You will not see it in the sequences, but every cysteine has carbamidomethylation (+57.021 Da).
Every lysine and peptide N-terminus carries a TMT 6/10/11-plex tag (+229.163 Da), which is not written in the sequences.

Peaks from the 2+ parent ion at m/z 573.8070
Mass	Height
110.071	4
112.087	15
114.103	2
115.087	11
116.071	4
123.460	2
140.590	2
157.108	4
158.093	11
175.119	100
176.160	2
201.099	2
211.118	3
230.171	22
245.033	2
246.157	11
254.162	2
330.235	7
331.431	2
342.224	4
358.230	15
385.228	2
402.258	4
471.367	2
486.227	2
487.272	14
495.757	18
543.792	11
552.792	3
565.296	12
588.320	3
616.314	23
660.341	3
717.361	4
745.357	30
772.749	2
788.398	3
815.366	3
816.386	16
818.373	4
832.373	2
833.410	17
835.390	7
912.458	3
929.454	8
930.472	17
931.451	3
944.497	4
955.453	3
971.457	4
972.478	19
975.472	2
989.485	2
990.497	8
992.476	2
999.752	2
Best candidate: QEEEARR
Posterior probability: 60%
Alternative assignments: nothing close
What each peak is: 112.087 (Imm-R-NH3), 157.108 (y1-H2O), 158.093 (y1-NH3), 175.119 (y1), 230.171 (tag ion), 330.235 (a1), 358.230 (b1), 385.228 (y3-NH3), 402.258 (y3), 486.227 (int. EEAR), 487.272 (b2), 565.296 (prec-NH3 2+), 588.320 (a3), 616.314 (b3), 660.341 (y5), 717.361 (a4), 745.357 (b4), 788.398 (a5), 816.386 (b5)

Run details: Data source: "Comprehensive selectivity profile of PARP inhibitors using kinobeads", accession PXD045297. organism=Homo sapiens. Experimental condition: material: lysate mix of HEK293, K-562, HepG2 cells and placenta; method: kinobeads pull-down, TMT labelled. Digestion of the proteins employed trypsin.